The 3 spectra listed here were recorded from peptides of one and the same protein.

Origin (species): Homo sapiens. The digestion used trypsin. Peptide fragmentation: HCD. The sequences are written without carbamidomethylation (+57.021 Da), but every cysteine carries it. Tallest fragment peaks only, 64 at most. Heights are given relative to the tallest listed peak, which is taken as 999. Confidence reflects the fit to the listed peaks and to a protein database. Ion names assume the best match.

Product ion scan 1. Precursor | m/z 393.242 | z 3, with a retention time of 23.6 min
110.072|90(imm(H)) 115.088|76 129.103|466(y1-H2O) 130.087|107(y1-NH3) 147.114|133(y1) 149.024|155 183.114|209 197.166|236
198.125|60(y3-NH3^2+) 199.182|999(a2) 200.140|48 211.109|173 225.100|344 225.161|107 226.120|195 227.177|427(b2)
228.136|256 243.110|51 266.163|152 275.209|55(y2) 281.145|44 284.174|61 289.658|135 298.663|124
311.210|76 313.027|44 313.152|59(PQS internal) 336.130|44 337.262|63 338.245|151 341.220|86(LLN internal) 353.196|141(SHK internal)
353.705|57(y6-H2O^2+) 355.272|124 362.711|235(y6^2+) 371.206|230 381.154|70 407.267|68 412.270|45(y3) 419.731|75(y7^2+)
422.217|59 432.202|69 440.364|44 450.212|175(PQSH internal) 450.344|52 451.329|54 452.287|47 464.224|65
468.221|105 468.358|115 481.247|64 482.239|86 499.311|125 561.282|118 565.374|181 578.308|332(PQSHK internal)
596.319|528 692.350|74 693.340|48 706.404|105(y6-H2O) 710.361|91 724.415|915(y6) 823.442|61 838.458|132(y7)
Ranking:
1. ILLNPQSHKK | 99%

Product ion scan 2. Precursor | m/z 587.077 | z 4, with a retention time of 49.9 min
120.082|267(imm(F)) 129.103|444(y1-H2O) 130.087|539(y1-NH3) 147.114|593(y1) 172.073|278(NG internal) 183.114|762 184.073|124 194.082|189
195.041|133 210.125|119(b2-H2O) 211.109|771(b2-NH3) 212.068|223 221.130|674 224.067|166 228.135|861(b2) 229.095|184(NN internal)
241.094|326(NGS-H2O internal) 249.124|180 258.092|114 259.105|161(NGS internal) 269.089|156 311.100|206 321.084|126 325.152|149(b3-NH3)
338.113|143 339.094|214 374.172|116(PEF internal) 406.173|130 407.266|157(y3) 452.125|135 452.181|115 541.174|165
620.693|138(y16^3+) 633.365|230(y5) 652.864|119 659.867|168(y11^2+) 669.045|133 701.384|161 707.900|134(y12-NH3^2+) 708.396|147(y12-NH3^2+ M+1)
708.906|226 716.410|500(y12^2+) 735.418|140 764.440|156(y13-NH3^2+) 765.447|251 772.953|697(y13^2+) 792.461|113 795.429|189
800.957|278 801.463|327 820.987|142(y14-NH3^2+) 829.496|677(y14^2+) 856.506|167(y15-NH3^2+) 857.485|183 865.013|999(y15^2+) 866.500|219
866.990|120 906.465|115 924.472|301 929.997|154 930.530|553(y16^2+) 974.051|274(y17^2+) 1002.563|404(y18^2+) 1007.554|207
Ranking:
1. LNNGSMALIIARNTSRPEFIK | 99%

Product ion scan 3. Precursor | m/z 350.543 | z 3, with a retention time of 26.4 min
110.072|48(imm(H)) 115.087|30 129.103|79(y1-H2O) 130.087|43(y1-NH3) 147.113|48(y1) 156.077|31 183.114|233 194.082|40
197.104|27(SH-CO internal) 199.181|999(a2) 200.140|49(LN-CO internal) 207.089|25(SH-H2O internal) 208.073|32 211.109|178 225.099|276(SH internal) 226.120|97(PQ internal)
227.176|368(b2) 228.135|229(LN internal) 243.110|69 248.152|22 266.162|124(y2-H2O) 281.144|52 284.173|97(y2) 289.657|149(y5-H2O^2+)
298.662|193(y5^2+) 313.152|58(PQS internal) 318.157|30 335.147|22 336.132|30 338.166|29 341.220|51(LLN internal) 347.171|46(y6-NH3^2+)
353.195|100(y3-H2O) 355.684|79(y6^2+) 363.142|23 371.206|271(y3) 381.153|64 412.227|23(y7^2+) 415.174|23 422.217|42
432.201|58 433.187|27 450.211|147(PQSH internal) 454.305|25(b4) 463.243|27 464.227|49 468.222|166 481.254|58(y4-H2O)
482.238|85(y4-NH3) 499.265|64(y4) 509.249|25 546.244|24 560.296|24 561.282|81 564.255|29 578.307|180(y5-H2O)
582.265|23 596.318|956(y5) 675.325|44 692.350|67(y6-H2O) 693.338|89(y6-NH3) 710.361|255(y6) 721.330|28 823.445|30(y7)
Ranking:
1. ILLNPQSHK | 99%

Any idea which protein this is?
Ceramide kinase-like protein (CERKL, Q49MI3).

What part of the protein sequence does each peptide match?
ILLNPQSHK (171-179), ILLNPQSHKK (171-180), LNNGSMALIIARNTSRPEFIK (450-470).

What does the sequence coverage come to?
Of 558 residues, they cover 31 (6%).